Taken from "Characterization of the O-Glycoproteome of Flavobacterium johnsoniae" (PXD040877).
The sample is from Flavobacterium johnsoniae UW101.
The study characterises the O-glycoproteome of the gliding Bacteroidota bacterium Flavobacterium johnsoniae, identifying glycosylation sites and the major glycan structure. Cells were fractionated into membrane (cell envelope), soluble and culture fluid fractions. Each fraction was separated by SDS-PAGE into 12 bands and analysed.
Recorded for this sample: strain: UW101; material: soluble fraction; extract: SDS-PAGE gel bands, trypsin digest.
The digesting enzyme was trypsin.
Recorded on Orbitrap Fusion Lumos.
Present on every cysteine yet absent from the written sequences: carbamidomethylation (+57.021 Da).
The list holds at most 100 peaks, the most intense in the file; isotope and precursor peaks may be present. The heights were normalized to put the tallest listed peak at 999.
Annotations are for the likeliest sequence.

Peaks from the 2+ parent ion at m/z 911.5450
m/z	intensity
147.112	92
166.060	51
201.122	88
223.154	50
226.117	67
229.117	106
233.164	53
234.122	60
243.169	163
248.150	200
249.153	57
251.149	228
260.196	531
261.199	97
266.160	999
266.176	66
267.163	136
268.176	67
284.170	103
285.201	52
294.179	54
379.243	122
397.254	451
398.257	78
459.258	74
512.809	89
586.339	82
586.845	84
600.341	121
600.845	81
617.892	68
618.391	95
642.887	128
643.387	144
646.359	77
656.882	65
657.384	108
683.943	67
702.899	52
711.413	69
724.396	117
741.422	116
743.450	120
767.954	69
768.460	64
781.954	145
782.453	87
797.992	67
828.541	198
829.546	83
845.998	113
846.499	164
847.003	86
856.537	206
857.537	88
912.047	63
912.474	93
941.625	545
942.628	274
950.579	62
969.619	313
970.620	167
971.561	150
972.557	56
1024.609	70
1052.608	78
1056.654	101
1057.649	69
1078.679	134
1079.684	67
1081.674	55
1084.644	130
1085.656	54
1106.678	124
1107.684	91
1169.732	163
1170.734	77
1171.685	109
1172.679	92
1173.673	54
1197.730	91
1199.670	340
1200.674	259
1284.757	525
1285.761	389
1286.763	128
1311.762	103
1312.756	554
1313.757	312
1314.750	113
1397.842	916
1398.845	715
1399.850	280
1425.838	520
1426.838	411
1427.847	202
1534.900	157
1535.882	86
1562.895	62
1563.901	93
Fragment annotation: 260.20: y2, 397.25: y3, 1081.67: y9, 229.12: b2, 741.42: b6, 1052.61: b9, 1199.67: b10, 600.34: b10^2, 1312.76: b11, 656.88: b11^2, 1425.84: b12, 1562.90: b13, 781.95: b13^2, 846.00: b14^2, 243.17: y2-NH3, 379.24: y3-H2O, 846.50: y14-NH3^2, 724.40: b6-NH3, 201.12: a2, 1024.61: a9, 1171.69: a10, 1284.76: a11, 1397.84: a12, 1534.90: a13, 459.26: internal-PTIF, 261.20: y2 M+1, 398.26: y3 M+1, 600.85: b10^2 M+1, 782.45: b13^2 M+1, 847.00: y14-NH3^2 M+1, 1172.68: a10 M+1, 1173.67: a10 M+2, 1200.67: b10 M+1, 1285.76: a11 M+1, 1286.76: a11 M+2, 1313.76: b11 M+1, 1314.75: b11 M+2, 1398.85: a12 M+1, 1399.85: a12 M+2, 1426.84: b12 M+1, 1427.85: b12 M+2, 1563.90: b13 M+1
Putative IDs:
1. IDIDKRPTIFIIHKI, probability 99%
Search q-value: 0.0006
Protein: Uroporphyrin-III C/tetrapyrrole (Corrin/Porphyrin) methyltransferase (Fjoh_0007, A5FP30)
Position in protein: 223-237
Organism: Flavobacterium johnsoniae
Order not fixed by the main ion series: I1-D2, I3-R6, P7-I9